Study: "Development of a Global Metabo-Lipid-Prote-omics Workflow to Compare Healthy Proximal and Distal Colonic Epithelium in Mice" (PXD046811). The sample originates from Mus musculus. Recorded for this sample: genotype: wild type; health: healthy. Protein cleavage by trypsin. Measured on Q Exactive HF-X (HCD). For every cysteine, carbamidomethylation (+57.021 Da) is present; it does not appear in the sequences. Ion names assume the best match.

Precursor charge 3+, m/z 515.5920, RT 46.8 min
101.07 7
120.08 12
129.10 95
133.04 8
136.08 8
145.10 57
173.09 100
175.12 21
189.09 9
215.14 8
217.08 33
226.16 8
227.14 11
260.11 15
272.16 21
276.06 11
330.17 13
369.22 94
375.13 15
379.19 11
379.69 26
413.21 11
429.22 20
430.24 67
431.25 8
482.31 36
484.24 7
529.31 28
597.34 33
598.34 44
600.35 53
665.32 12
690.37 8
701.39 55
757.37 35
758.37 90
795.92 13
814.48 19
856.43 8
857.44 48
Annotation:
ion	m/z
y1 +R	175.12
y5	690.37
y11 2+	665.32
imm. F	120.08
imm. Y	136.08
Sequence: SKSYGANFSWNKR - probable
Modifications: none; Chemical formula: C69H101N21O20; Theoretical neutral mass: 1543.7532 Da; Error: +0.6 ppm; Explained intensity: 5%; Cleavages seen: 3 of 12; Protein match: NADH dehydrogenase [ubiquinone] iron-sulfur protein 4, mitochondrial (Ndufs4, Q9CXZ1); Protein positions: 157-169; Taxon: Mus musculus; Order not fixed by the main ion series: S1-K2, S3-F8, S9-K12
Likely co-fragmented peptide: TAVCDIPPR, charge 2, m/z 514.76; its peaks: b2 173.09, b3 272.16, y3 369.22, y4 482.31, y5 597.34, y6 757.37, y7 856.43